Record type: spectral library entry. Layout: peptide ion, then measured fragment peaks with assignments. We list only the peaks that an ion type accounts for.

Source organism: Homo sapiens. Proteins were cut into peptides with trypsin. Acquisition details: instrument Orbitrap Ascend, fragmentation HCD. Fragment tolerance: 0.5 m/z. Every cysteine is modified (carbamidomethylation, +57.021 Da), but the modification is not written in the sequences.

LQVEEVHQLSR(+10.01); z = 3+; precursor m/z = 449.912
> MZ 185.10 INT 26 (y1)
> MZ 225.08 INT 19 (b2-17)
> MZ 242.18 INT 30 (b2)
> MZ 272.18 INT 25 (y2)
> MZ 325.71 INT 63 (y5^2+)
> MZ 375.27 INT 21 (y6^2+)
> MZ 385.20 INT 34 (y3)
> MZ 440.06 INT 27 (y7^2+)
> MZ 504.30 INT 38 (y8^2+)
> MZ 513.31 INT 64 (y4)
> MZ 553.60 INT 66 (y9^2+)
> MZ 650.41 INT 100 (y5)
> MZ 749.48 INT 34 (y6)
> MZ 878.50 INT 57 (y7)
> MZ 1007.53 INT 37 (y8)
Confidence: 99%

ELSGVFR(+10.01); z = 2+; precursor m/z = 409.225
> MZ 120.08 INT 19 (Imm-F)
> MZ 167.12 INT 12 (y1-18)
> MZ 185.16 INT 31 (y1)
> MZ 215.10 INT 46 (a2)
> MZ 225.11 INT 17 (b2-18)
> MZ 243.08 INT 9 (b2)
> MZ 314.11 INT 16 (y2-18)
> MZ 332.21 INT 40 (y2)
> MZ 431.25 INT 19 (y3)
> MZ 488.29 INT 36 (y4)
> MZ 575.31 INT 100 (y5)
Confidence: 99%